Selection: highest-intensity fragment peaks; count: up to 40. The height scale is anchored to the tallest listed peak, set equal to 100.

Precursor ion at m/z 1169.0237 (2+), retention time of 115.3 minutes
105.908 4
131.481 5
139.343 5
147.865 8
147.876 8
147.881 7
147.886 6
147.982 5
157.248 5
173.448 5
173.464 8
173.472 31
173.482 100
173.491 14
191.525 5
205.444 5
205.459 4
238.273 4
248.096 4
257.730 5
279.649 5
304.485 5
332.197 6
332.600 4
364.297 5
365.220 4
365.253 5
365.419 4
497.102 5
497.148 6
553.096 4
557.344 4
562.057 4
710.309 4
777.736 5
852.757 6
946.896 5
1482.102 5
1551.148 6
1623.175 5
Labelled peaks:
b3	332.197
y18 2+	946.896
Shortlist:
- AFLLPGLDC[Carbamidomethyl]GAC[Carbamidomethyl]GQEDC[Carbamidomethyl]AGLGR, about even, 60%
Measured neutral mass: 2336.033 Da

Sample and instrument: This one is from Nitratidesulfovibrio vulgaris str. Hildenborough. Experimental condition: strain: Hildenborough DSM 644; material: whole cell pellet; treatment: no sulfamethoxazole; dose: 0 µM; medium: hydrogen, acetate, sulfate; time: day 31, late stationary phase; extract: tryptic digest of crude extract. Digested with trypsin. Measured on Orbitrap Fusion (HCD).